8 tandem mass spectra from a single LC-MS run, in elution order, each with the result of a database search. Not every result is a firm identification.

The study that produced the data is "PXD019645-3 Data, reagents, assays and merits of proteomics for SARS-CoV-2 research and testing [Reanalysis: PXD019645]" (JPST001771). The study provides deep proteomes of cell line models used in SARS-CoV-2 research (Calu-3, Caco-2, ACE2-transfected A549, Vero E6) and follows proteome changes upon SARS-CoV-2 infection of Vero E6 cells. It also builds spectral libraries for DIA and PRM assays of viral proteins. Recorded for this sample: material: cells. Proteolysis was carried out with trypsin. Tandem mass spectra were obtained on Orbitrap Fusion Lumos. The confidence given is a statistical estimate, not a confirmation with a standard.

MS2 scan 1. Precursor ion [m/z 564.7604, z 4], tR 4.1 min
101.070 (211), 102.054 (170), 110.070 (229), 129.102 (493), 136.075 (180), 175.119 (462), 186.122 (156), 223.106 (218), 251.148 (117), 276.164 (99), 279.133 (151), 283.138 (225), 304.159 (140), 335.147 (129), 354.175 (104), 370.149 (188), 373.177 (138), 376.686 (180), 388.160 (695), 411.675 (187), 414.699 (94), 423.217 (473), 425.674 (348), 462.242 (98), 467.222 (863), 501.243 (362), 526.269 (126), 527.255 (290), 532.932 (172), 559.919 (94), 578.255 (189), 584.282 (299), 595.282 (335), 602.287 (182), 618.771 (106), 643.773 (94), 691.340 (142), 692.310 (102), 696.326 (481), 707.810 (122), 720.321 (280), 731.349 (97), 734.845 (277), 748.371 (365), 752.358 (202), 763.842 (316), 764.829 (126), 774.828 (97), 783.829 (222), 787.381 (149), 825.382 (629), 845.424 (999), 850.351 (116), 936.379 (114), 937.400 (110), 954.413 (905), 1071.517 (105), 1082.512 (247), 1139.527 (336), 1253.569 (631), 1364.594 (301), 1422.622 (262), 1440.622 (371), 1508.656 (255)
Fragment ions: 101.070 is Imm-Q, 102.054 is Imm-E, 110.070 is Imm-H, 136.075 is Imm-Y, 175.119 is y1, 186.122 is internal GK, 223.106 is a2, 251.148 is internal HI, 304.159 is y2, 370.149 is b3-18, 388.160 is b3, 467.222 is y3, 501.243 is b4, 578.255 is y4-17, 584.282 is b5-18, 595.282 is y4, 602.287 is b5, 618.771 is y10-17(2+), 696.326 is y5, 707.810 is b13-17(2+), 720.321 is y12(2+), 763.842 is y13(2+), 954.413 is y7, 1082.512 is y8, 1139.527 is y9, 1253.569 is y10, 1364.594 is y11-18, 1422.622 is y12-17, 1508.656 is y13-18
Best candidate: SYHITQSGENGKEETQYER
Estimated confidence: secure

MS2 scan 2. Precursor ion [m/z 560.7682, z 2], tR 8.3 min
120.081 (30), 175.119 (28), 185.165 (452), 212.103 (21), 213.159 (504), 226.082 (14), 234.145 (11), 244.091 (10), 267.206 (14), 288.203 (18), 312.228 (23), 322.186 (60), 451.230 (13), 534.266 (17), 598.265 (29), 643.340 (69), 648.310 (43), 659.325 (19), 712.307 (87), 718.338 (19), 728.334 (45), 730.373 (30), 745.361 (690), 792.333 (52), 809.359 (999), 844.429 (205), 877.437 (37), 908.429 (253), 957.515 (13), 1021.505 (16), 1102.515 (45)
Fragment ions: 120.081 is Imm-F, 175.119 is y1, 226.082 is b2-18, 244.091 is b2, 288.203 is y2, 643.340 is y5, 730.373 is y6, 877.437 is y7
Best candidate: QDFSPEELR
Estimated confidence: probable

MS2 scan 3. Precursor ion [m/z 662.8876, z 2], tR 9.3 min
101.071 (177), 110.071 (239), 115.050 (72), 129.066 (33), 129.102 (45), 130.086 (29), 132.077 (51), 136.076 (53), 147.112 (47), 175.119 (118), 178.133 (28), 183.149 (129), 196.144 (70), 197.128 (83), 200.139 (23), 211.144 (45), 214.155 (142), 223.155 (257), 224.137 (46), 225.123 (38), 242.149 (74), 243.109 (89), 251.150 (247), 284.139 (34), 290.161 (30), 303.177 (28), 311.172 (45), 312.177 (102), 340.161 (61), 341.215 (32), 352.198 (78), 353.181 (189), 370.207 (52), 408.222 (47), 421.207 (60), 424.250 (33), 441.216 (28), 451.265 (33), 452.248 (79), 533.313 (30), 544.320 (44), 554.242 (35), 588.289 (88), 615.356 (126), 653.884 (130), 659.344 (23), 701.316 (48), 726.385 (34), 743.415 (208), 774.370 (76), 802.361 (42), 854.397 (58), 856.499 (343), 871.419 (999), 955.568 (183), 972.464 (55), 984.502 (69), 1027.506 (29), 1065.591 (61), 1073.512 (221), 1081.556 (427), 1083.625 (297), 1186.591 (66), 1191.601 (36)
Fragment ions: 101.071 is a1, 175.119 is y1, 214.155 is a2, 224.137 is b2-18, 225.123 is b2-17, 242.149 is b2, 303.177 is y2, 352.198 is b3-18, 353.181 is b3-17, 370.207 is b3, 451.265 is b4-18, 452.248 is b4-17, 544.320 is y4, 615.356 is y5, 653.884 is prec-18(2+), 726.385 is y6-17, 743.415 is y6, 856.499 is y7, 955.568 is y8, 1083.625 is y9
Best candidate: QIQVLQAQLQR
Estimated confidence: secure

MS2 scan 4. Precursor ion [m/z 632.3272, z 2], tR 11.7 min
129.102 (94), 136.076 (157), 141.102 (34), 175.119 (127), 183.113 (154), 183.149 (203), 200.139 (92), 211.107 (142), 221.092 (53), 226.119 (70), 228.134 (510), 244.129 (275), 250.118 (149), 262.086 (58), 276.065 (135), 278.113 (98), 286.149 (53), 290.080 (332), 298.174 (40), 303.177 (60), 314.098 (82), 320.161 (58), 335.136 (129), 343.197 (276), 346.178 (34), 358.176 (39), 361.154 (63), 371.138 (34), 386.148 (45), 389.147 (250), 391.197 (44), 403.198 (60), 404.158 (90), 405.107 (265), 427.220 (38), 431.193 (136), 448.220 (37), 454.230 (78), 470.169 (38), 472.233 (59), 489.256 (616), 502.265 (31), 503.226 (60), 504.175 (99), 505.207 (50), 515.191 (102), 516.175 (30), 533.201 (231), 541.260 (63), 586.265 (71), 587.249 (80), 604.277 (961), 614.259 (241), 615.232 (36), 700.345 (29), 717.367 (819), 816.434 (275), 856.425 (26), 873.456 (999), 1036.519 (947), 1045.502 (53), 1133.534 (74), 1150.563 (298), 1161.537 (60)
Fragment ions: 136.076 is Imm-Y, 175.119 is y1, 200.139 is a2, 211.107 is b2-17, 221.092 is internal YG, 228.134 is b2, 250.118 is internal NY-28, 278.113 is internal NY, 286.149 is y2-17, 303.177 is y2, 320.161 is internal YGV, 335.136 is internal NYG, 391.197 is b3, 431.193 is b4-17, 448.220 is b4, 472.233 is y3-17, 489.256 is y3, 604.277 is y4, 700.345 is y5-17, 717.367 is y5, 816.434 is y6, 856.425 is y7-17, 873.456 is y7, 1036.519 is y8, 1133.534 is y9-17, 1150.563 is y9
Best candidate: INYGVLDWQR
Estimated confidence: secure

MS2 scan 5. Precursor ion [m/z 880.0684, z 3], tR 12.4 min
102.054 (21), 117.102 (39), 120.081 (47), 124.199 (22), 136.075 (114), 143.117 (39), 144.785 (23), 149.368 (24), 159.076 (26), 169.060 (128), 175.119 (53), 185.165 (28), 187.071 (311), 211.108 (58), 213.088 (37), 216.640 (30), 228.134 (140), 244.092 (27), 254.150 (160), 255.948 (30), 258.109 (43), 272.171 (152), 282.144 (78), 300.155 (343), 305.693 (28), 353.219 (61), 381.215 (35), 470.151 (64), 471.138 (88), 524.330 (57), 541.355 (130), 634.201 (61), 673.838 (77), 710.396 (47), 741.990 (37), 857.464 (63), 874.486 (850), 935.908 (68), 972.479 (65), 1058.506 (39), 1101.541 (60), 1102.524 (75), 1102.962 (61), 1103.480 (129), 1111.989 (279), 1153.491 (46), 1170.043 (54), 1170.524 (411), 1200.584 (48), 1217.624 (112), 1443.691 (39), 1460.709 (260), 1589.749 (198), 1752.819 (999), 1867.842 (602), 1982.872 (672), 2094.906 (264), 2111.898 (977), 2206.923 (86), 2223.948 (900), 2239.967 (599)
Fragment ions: 102.054 is a1, 120.081 is Imm-F, 136.075 is Imm-Y, 159.076 is a2, 169.060 is b2-18, 175.119 is y1, 187.071 is b2, 228.134 is internal VQ, 244.092 is internal EN, 258.109 is internal QE, 272.171 is y2, 282.144 is b3-18, 300.155 is b3, 381.215 is b4-18, 524.330 is y4-17, 541.355 is y4, 673.838 is y11(2+), 710.396 is y6-17, 857.464 is y7-17, 874.486 is y7, 972.479 is y8-17, 1217.624 is y10, 1443.691 is y12-17, 1460.709 is y12, 1589.749 is y13, 1752.819 is y14, 1867.842 is y15, 1982.872 is y16, 2111.898 is y17, 2239.967 is y18
Best candidate: EGIVQEDDYENEVEDFGELRPR
Estimated confidence: secure

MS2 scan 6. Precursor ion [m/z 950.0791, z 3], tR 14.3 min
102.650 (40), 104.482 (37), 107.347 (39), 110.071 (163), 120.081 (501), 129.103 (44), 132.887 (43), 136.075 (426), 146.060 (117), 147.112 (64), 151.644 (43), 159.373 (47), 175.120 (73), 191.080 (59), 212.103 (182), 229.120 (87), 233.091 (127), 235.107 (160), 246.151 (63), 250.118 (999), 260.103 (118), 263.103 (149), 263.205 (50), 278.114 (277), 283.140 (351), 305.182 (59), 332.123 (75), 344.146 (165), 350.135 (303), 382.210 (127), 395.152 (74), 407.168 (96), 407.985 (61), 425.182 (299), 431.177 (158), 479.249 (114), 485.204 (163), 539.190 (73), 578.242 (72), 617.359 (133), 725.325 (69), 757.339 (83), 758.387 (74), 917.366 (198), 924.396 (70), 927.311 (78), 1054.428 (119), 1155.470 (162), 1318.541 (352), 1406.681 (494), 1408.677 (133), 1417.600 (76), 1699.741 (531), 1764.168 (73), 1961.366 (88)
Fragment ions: 110.071 is Imm-H, 120.081 is Imm-F, 129.103 is y1-18, 136.075 is Imm-Y, 147.112 is y1, 212.103 is internal PN, 229.120 is internal DI, 235.107 is internal FS, 250.118 is a2, 260.103 is b2-18, 263.103 is internal DF, 278.114 is b2, 283.140 is internal PNA, 305.182 is y3, 332.123 is internal FSD-18, 344.146 is internal DID, 350.135 is internal FSD, 382.210 is internal PNAV, 407.168 is b3-18, 425.182 is b3, 431.177 is internal SDID, 479.249 is y5, 578.242 is y10(2+), 757.339 is y7, 917.366 is y8, 1054.428 is y9, 1155.470 is y10, 1318.541 is y11, 1417.600 is y12, 1699.741 is y15
Best candidate: NYFSDIDFFPNAVYTHC(cam)YDSSGTK
Estimated confidence: secure

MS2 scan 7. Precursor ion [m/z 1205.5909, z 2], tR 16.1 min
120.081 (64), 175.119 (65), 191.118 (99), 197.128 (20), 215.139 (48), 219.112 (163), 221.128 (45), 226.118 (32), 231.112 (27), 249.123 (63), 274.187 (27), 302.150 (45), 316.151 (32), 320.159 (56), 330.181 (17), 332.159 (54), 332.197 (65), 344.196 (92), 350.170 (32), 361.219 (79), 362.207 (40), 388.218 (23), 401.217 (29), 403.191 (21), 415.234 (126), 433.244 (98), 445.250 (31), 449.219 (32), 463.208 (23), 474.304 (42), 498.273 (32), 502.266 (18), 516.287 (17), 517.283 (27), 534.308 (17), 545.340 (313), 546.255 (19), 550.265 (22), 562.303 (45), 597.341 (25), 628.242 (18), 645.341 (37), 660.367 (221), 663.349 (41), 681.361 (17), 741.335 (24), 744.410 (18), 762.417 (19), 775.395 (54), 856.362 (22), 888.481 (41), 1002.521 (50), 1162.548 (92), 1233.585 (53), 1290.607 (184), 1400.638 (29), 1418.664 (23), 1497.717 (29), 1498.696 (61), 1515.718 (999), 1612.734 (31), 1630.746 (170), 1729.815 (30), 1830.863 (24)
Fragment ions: 120.081 is Imm-F, 175.119 is y1, 191.118 is a2, 197.128 is internal LT-18, 215.139 is internal LT, 219.112 is b2, 221.128 is internal TF-28, 226.118 is internal PQ, 231.112 is internal TF-18, 249.123 is internal TF, 274.187 is y2, 316.151 is internal TVD, 332.159 is internal TFT-18, 332.197 is b3, 344.196 is y3-17, 350.170 is internal TFT, 361.219 is y3, 362.207 is internal FLT, 415.234 is b4-18, 433.244 is b4, 474.304 is y4, 545.340 is y5, 562.303 is b5-18, 660.367 is y6, 663.349 is b6-18, 681.361 is b6, 762.417 is b7-18, 775.395 is y7, 888.481 is y8, 1002.521 is y9, 1162.548 is y10, 1233.585 is y11, 1290.607 is y12, 1418.664 is y13, 1497.717 is y14-18, 1498.696 is y14-17, 1515.718 is y14, 1612.734 is y15-18, 1630.746 is y15, 1729.815 is y16, 1830.863 is y17
Best candidate: AFLTFTVDPQGAC(cam)NLDDALSVR
Estimated confidence: secure

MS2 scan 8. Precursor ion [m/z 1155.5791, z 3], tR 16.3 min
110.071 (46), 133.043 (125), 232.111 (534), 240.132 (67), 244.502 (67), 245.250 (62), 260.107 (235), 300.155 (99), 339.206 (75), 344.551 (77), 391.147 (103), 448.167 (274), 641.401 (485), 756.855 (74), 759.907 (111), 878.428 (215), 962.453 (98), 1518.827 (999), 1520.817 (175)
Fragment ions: 110.071 is Imm-H, 133.043 is a1, 232.111 is a2, 260.107 is b2, 300.155 is internal AVE, 391.147 is b3, 448.167 is b4, 641.401 is y6, 1518.827 is y15
Best candidate: C(cam)VMGITAVEILNAC(cam)DEAVPAAVDSLSHPAVNLK
Estimated confidence: uncertain